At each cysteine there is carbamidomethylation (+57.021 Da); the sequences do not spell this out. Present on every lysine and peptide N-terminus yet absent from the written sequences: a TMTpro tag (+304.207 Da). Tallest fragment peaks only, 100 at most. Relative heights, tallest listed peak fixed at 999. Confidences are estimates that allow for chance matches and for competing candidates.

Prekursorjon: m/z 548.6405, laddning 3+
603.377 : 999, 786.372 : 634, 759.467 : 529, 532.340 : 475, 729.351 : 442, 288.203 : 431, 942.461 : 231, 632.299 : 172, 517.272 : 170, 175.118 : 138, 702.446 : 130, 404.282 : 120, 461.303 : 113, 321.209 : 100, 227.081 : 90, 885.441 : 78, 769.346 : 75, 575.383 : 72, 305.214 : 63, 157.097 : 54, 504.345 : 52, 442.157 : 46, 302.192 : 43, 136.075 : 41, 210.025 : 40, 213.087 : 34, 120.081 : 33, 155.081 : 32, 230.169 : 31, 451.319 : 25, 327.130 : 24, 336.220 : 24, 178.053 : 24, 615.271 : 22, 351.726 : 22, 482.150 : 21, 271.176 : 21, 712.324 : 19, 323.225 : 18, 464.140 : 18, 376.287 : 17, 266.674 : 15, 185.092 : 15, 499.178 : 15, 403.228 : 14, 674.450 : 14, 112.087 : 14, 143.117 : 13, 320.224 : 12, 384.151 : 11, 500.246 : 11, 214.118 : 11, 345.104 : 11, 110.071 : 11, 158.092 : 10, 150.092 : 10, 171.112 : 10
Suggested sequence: VGAAVGVGPDNDLR
Confidence in the match: 99%
Modified residues: only the fixed ones
Chemical formula: C64[13C]7H119N19[15N]2O23
Theoretical neutral mass: 1642.8963 Da
Mass error: +2.0 ppm
Explained intensity: 90%
Bonds covered: 13 of 13
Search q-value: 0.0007
Stretches of unproven order: none
Fragment matches:
603.377 b4
786.372 y7
759.467 b6
532.340 b3
729.351 y6
288.203 y2
942.461 y9
632.299 y5
517.272 y4
175.118 y1
702.446 b5
404.282 b1
461.303 b2
885.441 y8
769.346 y7-NH3
575.383 a4
305.214 cleaved tag
157.097 internal-VG
504.345 a3
442.157 internal-PDND
213.087 internal-PD
155.081 internal-GP
327.130 internal-PDN
615.271 y5-NH3
271.176 y2-NH3
712.324 y6-NH3
376.287 a1
185.092 internal-PD-CO
403.228 y3
674.450 a5
112.087 imm(R-NH3)
143.117 internal-AV-CO
384.151 internal-GPDN
500.246 y4-NH3
214.118 internal-GVG
345.104 internal-DND
158.092 y1-NH3
171.112 internal-AV

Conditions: Protein digestion was performed with trypsin. Source instrument: Orbitrap Exploris 480. Where isotope peaks gave a fragment's charge, it was converted to its singly charged m/z.